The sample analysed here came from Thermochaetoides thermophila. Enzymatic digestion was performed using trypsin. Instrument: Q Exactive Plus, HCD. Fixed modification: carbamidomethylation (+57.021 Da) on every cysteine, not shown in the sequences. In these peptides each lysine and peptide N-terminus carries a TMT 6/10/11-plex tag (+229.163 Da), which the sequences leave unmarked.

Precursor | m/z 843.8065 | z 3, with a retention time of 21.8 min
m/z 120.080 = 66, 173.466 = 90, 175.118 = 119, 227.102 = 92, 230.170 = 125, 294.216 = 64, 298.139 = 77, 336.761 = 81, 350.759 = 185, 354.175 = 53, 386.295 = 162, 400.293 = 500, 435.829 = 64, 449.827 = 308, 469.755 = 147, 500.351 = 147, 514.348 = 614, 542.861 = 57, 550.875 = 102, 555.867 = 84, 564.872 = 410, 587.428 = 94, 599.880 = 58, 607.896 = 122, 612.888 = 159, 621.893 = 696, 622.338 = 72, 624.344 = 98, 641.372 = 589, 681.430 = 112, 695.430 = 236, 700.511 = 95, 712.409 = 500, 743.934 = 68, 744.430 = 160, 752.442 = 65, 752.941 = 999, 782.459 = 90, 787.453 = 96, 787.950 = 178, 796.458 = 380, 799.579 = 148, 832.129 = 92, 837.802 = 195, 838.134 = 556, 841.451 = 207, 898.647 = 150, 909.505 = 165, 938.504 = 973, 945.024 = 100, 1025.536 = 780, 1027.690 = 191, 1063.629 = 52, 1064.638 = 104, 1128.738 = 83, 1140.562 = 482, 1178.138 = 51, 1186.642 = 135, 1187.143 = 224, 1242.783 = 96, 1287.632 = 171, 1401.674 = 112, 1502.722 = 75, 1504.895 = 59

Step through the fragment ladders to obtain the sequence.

Converting the precursor at m/z 843.8065 (3+) to neutral mass gives 2528.398 Da.

The y-ion series, read from the C-terminus, with a start of 19.018 (water plus a proton):
y1 175.118: +156.100 = R
y? 641.372: +466.254 = an open gap
y? 712.409: +71.037 = A
y? 841.451: +129.042 = E
y? 938.504: +97.053 = P
y? 1025.536: +87.032 = S
y? 1140.562: +115.026 = D
y? 1287.632: +147.070 = F
y? 1401.674: +114.042 = N
y? 1502.722: +101.048 = T
Final y -> MH+: 1026.68 = an open gap

b ions: N-terminus first, starting mass one proton (1.007):
b1 587.428: +586.421 = K(+229.16) with the terminal +229.16
b2 700.511: +113.083 = L/I
b3 799.579: +99.068 = V
b4 898.647: +99.068 = V
b5 1027.690: +129.043 = E
b6 1128.738: +101.048 = T
b7 1242.783: +114.045 = N

The steps fix KLVVETNFDSPEA{466.254}R, where a mass stands for residues that they leave open. I and L are not distinguished.

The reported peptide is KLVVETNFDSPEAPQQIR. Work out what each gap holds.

Gap 466.254 -> PQQI (466.254)
The whole peptide comes to 2528.400 Da, against 2528.398 measured.

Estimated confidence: 0.99
Fragment annotation:
120.080 immonium F
175.118 y1+
227.102 internal PE
230.170 cleaved tag
294.216 b1++
298.139 internal PEA
350.759 b2++
354.175 internal PQQ
400.293 b3++
449.827 b4++
469.755 y8++
514.348 b5++
555.867 b6-H2O++
564.872 b6++
587.428 b1+
612.888 b7-H2O++
621.893 b7++
624.344 y5-NH3+
641.372 y5+
695.430 b8++
700.511 b2+
712.409 y6+
743.934 b9-H2O++
744.430 b9-NH3++
752.941 b9++
787.453 b10-H2O++
787.950 b10-NH3++
796.458 b10++
799.579 b3+
837.802 p-H2O+++
838.134 p-NH3+++
841.451 y7+
898.647 b4+
909.505 b12++
938.504 y8+
945.024 b13++
1025.536 y9+
1027.690 b5+
1128.738 b6+
1140.562 y10+
1242.783 b7+
1287.632 y11+
1401.674 y12+
1502.722 y13+